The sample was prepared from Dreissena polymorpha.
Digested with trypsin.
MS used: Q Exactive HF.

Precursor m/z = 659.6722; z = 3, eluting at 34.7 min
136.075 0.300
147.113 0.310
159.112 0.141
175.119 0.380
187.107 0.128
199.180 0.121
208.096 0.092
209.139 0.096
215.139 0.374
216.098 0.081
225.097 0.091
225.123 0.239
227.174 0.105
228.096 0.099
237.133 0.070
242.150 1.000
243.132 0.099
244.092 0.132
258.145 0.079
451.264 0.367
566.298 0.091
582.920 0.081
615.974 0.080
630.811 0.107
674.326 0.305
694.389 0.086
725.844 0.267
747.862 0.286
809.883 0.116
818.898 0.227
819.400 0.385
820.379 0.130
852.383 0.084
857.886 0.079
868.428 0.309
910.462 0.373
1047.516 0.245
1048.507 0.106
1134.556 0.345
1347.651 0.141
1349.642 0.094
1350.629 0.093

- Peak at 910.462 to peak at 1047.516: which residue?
  Observed difference: 137.054. Matching residue: histidine (H). Residue mass: 137.059.

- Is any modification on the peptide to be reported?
  No, there is none to report.

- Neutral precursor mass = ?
  The calculation (m/z − 1.00728) × 3 returns 1975.995 Da.

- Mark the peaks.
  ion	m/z
y1	175.119
y3	451.264
y4	566.298
y5	694.389
y7	910.462
y8	1047.516
y9	1134.556
y11	1349.642
y12^2	725.844
y14^2	818.898
y15^2	868.428
b2	242.150
y14-H2O^2	809.883
b2-NH3	225.123
int(VS-CO)	159.112
int(VS)	187.107
int(SQ)	216.098
int(SH)	225.097
int(EK)	258.145
imm(Y)	136.075
y14^2 M+1	819.400

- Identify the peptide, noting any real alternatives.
  LQVSVTSQSHSEKDIYR
ID confidence: 99%